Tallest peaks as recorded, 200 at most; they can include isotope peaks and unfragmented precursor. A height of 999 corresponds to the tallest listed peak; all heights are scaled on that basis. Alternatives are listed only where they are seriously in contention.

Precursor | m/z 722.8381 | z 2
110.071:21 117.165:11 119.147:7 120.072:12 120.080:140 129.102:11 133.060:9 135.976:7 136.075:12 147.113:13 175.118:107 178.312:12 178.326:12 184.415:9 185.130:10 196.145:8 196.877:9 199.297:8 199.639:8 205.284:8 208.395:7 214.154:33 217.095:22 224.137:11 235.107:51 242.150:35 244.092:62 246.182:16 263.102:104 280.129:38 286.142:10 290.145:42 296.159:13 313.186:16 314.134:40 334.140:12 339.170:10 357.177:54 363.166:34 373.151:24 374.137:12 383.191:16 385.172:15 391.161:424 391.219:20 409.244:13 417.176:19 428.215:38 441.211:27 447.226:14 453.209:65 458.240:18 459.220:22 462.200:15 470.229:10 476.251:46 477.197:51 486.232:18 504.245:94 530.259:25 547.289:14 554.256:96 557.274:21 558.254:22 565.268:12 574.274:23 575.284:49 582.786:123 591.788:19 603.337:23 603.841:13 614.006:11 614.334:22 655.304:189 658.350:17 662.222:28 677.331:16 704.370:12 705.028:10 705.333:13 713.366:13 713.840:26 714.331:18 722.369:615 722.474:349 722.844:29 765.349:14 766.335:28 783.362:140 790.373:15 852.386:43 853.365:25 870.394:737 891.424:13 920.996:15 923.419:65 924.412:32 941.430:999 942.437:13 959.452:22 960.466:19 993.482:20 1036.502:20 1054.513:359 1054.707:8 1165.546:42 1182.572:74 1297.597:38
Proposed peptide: FDQLASQTTYDR
How sure: very strong, 99%
Other contenders: none close
Formula: C62H93N17O23; Mass error: -1.0 ppm; Cleavages seen: 11 of 11; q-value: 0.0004
Fragment assignments: 175.12 = y1 | 290.15 = y2 | 453.21 = y3 | 554.26 = y4 | 655.30 = y5 | 783.36 = y6 | 870.39 = y7 | 941.43 = y8 | 1054.51 = y9 | 1182.57 = y10 | 591.79 = y10^2 | 1297.60 = y11 | 263.10 = b2 | 391.16 = b3 | 504.25 = b4 | 575.28 = b5 | 790.37 = b7 | 891.42 = b8 | 765.35 = y6-H2O | 766.34 = y6-NH3 | 852.39 = y7-H2O | 853.37 = y7-NH3 | 923.42 = y8-H2O | 1036.50 = y9-H2O | 1165.55 = y10-NH3 | 582.79 = y10-H2O^2 | 373.15 = b3-H2O | 374.14 = b3-NH3 | 486.23 = b4-H2O | 557.27 = b5-H2O | 558.25 = b5-NH3 | 235.11 = a2 | 363.17 = a3 | 476.25 = a4 | 547.29 = a5 | 714.33 = p-NH3^2 | 185.13 = internal-LA | 214.15 = internal-QL-CO | 242.15 = internal-QL | 244.09 = internal-DQ | 313.19 = internal-QLA | 357.18 = internal-DQL | 428.22 = internal-DQLA | 120.08 = immonium F | 136.08 = immonium Y | 942.44 = y8 iso1

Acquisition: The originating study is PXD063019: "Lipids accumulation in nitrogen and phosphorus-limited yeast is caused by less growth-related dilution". The study's record names Yarrowia lipolytica and Rhodotorula toruloides. Experimental condition: strain: IFO0880; material: cells; method: label-free data-dependent acquisition, Orbitrap Fusion Lumos. The digest was prepared with trypsin. Tandem mass spectra were obtained by HCD.